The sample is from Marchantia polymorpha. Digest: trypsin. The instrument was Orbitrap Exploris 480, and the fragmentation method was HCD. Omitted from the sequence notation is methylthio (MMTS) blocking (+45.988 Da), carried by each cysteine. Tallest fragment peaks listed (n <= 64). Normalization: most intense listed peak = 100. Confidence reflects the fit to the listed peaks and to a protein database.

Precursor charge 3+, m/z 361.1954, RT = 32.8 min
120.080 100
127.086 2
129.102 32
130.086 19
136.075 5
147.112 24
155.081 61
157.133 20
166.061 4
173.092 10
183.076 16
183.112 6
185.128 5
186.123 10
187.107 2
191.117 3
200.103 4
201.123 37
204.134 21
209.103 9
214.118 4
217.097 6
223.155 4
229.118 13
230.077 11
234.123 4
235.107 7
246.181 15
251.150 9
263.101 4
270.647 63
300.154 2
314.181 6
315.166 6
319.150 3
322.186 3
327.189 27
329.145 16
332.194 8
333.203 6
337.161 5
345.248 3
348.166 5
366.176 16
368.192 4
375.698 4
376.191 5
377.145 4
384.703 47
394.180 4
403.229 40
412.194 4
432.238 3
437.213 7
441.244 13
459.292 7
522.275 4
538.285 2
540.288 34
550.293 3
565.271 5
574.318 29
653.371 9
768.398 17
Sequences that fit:
1) EALDLHAQGK	90%
Formula: C46H76N14O16
Mass error: +7.4 ppm
Bond coverage: 8 of 9
Organism: Marchantia polymorpha
Residues the ladder does not order: E1-A2
Fragment matches:
- 129.10: y(1)-H2O+
- 130.09: y(1)-NH3+
- 147.11: y(1)+
- 157.13: internal AL-CO
- 173.09: a(2)+
- 183.08: b(2)-H2O+
- 185.13: internal AL
- 186.12: y(2)-H2O+
- 187.11: y(2)-NH3+
- 200.10: internal AQ
- 201.12: internal LD-CO
- 204.13: y(2)+
- 209.10: internal HA
- 223.16: internal LH-CO
- 229.12: internal LD
- 251.15: internal LH
- 270.65: y(5)++
- 300.15: internal ALD
- 314.18: y(3)-H2O+
- 315.17: y(3)-NH3+
- 322.19: internal LHA
- 327.19: y(6)++
- 332.19: y(3)+
- 337.16: internal HAQ
- 366.18: internal DLH
- 376.19: y(7)-NH3++
- 384.70: y(7)++
- 394.18: internal HAQG
- 403.23: y(4)+
- 432.24: y(8)-H2O++
- 437.21: internal DLHA
- 441.24: y(8)++
- 540.29: y(5)+
- 653.37: y(6)+
- 768.40: y(7)+